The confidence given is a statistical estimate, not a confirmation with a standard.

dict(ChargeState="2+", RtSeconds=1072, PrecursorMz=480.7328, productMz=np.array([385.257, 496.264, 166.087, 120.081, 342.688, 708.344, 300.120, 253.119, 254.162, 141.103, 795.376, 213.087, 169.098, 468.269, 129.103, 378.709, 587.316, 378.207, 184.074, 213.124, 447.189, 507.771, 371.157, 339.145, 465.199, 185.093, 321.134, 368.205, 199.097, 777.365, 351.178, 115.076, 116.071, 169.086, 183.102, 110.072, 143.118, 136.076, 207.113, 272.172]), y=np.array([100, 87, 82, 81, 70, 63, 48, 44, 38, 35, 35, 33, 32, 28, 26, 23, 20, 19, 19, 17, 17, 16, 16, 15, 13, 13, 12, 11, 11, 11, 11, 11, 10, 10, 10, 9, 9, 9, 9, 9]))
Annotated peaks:
120.08 → F immonium
166.09 → y1
185.09 → int(PD-CO)
213.09 → int(PD)
253.12 → y2
254.16 → b2
300.12 → int(PDS)
351.18 → b3-NH3
368.21 → b3
447.19 → y4-H2O
465.20 → y4
468.27 → a4
496.26 → b4
708.34 → b6
777.37 → b7-H2O
795.38 → b7
Peptide: RPNQPDSF, very strong
Mods: none | Calculated monoisotopic mass: 959.4461 Da | Precursor mass error: +5.2 ppm | Bonds covered: 5 of 7 | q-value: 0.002 | Source protein: Versican core protein (Vcan, Q62059) | Protein positions: 3213-3220 | Organism: Mus musculus | Residues whose order the peaks leave open: R1-P2, P5-D6

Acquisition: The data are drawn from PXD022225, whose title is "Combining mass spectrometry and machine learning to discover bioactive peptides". Sample: Mus musculus. Experimental condition: material: brain; strain: C57BL/KS; genotype: Lepr db/+; health: lean control; time: age 15 weeks. The workflow contained no protease digestion step. The fragmentation method was HCD.